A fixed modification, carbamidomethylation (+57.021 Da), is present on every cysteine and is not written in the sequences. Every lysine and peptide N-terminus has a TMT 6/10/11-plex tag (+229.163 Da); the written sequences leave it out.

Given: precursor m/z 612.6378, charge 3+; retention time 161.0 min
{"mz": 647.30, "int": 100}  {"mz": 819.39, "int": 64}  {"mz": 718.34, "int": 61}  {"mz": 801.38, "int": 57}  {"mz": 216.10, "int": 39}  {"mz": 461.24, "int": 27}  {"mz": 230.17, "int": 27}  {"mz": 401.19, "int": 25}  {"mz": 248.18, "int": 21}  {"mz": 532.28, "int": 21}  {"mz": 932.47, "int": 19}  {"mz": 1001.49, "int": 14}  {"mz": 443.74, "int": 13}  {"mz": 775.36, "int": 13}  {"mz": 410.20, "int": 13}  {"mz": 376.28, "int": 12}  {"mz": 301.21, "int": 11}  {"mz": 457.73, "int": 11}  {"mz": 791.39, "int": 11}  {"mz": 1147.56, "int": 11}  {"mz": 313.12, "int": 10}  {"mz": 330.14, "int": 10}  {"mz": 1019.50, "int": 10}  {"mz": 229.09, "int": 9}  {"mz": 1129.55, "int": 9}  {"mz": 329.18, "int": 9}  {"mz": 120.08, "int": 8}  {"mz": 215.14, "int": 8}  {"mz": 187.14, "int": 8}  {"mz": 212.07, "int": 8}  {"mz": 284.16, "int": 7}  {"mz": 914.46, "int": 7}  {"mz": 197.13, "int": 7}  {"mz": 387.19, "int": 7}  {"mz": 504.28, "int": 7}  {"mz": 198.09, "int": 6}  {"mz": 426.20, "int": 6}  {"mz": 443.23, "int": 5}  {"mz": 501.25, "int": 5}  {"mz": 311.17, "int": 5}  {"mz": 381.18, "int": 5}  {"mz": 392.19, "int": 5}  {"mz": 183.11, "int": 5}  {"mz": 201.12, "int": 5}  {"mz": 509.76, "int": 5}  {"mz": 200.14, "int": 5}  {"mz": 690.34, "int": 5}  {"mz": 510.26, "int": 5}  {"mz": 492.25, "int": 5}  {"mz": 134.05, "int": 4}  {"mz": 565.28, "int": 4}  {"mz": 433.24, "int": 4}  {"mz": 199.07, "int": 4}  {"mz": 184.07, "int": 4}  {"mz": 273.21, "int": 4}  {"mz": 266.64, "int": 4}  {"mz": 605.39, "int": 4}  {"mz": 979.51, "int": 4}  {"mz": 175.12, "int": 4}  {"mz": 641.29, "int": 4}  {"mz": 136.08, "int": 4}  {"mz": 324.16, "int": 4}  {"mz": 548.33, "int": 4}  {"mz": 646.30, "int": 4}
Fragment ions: y1 134.05; int LS-18 183.11; int TL-28 187.14; int TL-18 197.13; int SQ-18 198.09; int LS 201.12; int TL 215.14; int SQ 216.10; int NN 229.09; cleaved tag 230.17; a1 273.21; b1 301.21; int LSQ-18 311.17; int LSQ 329.18; int TNN 330.14; a2 433.24; b2-18 443.23; b2 461.24; a3 504.28; b3 532.28; b4 647.30; a5 690.34; b5 718.34; a6 791.39; b6-18 801.38; b6 819.39; b7-18 914.46; b7 932.47; b8-18 1001.49; b8 1019.50; b9-18 1129.55; b9 1147.56
Top candidate: ACADATLSQITNNID (0.99)
Monoisotopic mass: 1834.8934 Da
Bonds covered: 10 of 14
Specificity: one end was not made by the enzyme
Order taken from the database: I10-I14

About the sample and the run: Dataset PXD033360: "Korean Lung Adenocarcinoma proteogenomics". The biological material was derived from Homo sapiens. Sample conditions: material: lung tissue; clinical group: never-smoker lung adenocarcinoma without EGFR or ALK alteration; extract: tryptic peptides, high-pH reversed-phase fraction, global proteome; fraction: 1. Digestion of the proteins employed trypsin. Fragmentation was carried out by HCD, with Q Exactive as the instrument.